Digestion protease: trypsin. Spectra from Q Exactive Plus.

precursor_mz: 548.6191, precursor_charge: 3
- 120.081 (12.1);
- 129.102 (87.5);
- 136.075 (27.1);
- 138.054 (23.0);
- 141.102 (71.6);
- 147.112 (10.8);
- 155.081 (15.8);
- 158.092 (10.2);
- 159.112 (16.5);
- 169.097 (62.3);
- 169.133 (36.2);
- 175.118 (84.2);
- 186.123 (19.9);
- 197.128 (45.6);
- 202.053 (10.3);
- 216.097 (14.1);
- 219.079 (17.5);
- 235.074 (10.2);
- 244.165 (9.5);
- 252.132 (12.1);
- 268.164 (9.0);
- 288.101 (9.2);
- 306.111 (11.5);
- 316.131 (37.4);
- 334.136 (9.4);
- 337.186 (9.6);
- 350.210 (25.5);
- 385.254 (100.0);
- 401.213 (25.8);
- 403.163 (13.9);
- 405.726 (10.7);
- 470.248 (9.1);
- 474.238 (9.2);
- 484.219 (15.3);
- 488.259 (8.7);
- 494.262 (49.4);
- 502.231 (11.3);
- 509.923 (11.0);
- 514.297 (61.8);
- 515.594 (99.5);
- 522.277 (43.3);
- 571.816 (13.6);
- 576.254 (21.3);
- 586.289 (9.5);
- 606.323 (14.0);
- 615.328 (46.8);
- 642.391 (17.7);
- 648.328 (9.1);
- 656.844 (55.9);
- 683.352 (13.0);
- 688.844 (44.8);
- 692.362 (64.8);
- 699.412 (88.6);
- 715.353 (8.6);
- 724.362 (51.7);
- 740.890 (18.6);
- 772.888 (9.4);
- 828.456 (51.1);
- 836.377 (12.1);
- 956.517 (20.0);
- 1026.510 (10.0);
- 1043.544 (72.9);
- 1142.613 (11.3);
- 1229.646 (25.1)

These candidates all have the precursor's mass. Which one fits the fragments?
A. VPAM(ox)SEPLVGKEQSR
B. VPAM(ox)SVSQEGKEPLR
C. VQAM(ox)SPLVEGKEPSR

(B)
b and y ions matched to peaks: 11 for A, 20 for B and 3 for C.

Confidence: almost certain
Peak labels:
141.102  internal PA-CO
158.092  y1-NH3
169.097  internal PA
169.133  a2
175.118  y1
186.123  internal GK
197.128  b2
216.097  internal SQ
219.079  internal AM(ox)
235.074  internal M(ox)S
268.164  b3
288.101  internal AM(ox)S-H2O
306.111  internal AM(ox)S
316.131  internal PAM(ox)
350.210  y6 2+
385.254  y3
403.163  internal PAM(ox)S
405.726  y7-H2O 2+
470.248  y8-NH3 2+
474.238  a5
484.219  b5-H2O
502.231  b5
514.297  y4
515.594  y14 3+
522.277  y9 2+
571.816  y10 2+
606.323  y11-H2O 2+
615.328  y11 2+
642.391  y5
656.844  y12-CH4SO 2+
688.844  y12 2+
692.362  y13-CH4SO 2+
699.412  y6
715.353  y13-H2O 2+
724.362  y13 2+
740.890  y14-CH4SO 2+
772.888  y14 2+
828.456  y7
956.517  y8
1026.510  y9-NH3
1043.544  y9
1142.613  y10
1229.646  y11